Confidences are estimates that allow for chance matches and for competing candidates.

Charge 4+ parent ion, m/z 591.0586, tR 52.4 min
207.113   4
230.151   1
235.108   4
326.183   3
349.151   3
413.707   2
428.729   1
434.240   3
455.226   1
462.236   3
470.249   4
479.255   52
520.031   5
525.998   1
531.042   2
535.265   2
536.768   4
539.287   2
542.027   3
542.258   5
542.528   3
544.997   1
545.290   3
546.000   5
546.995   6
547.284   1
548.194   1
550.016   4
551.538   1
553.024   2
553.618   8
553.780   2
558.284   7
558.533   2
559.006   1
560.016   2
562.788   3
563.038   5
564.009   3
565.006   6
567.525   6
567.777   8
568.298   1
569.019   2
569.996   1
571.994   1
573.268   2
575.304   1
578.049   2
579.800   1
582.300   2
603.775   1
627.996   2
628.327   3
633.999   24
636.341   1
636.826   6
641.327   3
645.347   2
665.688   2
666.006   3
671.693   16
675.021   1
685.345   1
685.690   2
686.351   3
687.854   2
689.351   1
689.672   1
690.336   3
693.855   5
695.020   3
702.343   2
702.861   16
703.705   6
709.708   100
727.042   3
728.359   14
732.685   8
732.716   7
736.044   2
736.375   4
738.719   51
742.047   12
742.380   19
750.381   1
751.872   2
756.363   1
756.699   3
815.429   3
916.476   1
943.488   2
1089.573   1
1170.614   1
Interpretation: FSNLQIRETSLDTKSVSEGHL (very strong, 99%)
Modified residues: none | Formula: C101H165N29O36 | Mass error: +3.4 ppm | Share of listed intensity explained: 64% | Bond coverage: 15 of 20 | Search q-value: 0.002 | From protein: Glial fibrillary acidic protein (GFAP, P14136) | Location: 384-404 | Protein's organism: Homo sapiens
Peak annotations: 207.113 is a2; 230.151 is int(TK); 235.108 is b2; 326.183 is y3; 349.151 is b3; 428.729 is y8^2; 434.240 is a4; 455.226 is y4; 462.236 is b4; 470.249 is y9-H2O^2; 479.255 is y9^2; 536.768 is y10^2; 542.258 is y5; 545.290 is b9^2; 553.618 is y15^3; 573.268 is b5-NH3; 579.800 is b10-H2O^2; 633.999 is y17^3; 636.341 is b17^3; 636.826 is y12^2; 641.327 is y6; 645.347 is b11^2; 671.693 is y18^3; 686.351 is b6-NH3; 693.855 is b12-H2O^2; 702.861 is b12^2; 709.708 is y19^3; 728.359 is y7; 738.719 is y20^3; 751.872 is y14^2; 1089.573 is b9

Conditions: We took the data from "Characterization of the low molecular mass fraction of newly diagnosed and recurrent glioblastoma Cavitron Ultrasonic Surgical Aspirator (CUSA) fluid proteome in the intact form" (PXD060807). The sample was obtained from Homo sapiens. CUSA fluid centrifuged and pooled; 50 µg protein diluted in 0.1% formic acid and filtered through a 10 kDa FASP device; filtrate lyophilized and analysed undigested by nanoLC C18, Orbitrap Elite positive ESI, top-20 CID DDA. Peptides analyzed as is, no protease digest. Mass spectrometer used: LTQ Orbitrap Elite.